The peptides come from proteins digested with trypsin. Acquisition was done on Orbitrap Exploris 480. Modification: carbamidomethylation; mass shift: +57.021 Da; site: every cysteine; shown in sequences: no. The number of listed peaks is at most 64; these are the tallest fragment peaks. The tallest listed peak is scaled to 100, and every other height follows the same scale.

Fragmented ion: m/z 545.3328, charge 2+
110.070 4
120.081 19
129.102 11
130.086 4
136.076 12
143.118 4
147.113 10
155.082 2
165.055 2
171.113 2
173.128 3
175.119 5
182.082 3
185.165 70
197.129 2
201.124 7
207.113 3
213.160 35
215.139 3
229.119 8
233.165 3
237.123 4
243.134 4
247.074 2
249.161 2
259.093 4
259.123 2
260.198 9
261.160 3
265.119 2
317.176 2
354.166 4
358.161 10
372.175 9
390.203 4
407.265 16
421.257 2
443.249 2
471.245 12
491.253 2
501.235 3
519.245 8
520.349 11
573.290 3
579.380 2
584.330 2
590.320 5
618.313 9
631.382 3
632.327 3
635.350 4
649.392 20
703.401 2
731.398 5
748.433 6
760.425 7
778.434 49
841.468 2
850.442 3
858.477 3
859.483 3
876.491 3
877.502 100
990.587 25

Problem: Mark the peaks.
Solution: 147.113 y1+ +K; 260.198 y2+ +L; 407.265 y3+ +F; 520.349 y4+ +L; 649.392 y5+ +E; 778.434 y6+ +E; 877.502 y7+ +V; 990.587 y8+ +L; 213.160 b2+ +VL; 129.102 y1-H2O+; 130.086 y1-NH3+; 631.382 y5-H2O+; 760.425 y6-H2O+; 185.165 a2+; 201.124 int VE-CO; 215.139 int EL-CO; 229.119 int VE; 233.165 int LF-CO; 243.134 int EL; 259.093 int EE; 261.160 int LF; 354.166 int EEL-H2O; 358.161 int VEE; 372.175 int EEL; 390.203 int ELF; 471.245 int LVEE; 519.245 int EELF; 120.081 immonium F

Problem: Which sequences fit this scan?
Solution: VLVEELFLK (0.99)

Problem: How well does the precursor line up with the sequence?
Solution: Error in ppm: +2.7 (calculated m/z 545.3314).